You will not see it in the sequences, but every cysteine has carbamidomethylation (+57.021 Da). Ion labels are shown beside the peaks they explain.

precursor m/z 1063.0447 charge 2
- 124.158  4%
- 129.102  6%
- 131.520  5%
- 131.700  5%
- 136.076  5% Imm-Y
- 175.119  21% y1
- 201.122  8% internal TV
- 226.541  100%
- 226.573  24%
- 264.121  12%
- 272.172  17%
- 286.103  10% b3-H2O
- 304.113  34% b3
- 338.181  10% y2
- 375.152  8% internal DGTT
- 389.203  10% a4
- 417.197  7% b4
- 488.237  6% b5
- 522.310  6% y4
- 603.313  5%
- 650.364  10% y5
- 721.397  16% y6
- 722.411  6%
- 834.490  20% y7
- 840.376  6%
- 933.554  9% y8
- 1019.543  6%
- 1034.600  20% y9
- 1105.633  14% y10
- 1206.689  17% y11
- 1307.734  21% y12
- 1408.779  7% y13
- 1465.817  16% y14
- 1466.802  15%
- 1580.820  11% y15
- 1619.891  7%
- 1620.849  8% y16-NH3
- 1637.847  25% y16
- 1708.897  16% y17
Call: TSDIAGDGTTTATVLAQAIYR [0.99]
Modifications: none | Elemental formula: C90H149N25O34 | Precursor error: +2.3 ppm | Explained intensity: 61% | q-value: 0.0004 | Measured neutral mass: 2124.075 Da | Residues the ladder does not order: T1-D3, A18-I19

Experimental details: Recorded for this sample: material: tomb wall material. Peptides were generated by digestion with trypsin. Recorded on Orbitrap Exploris 480.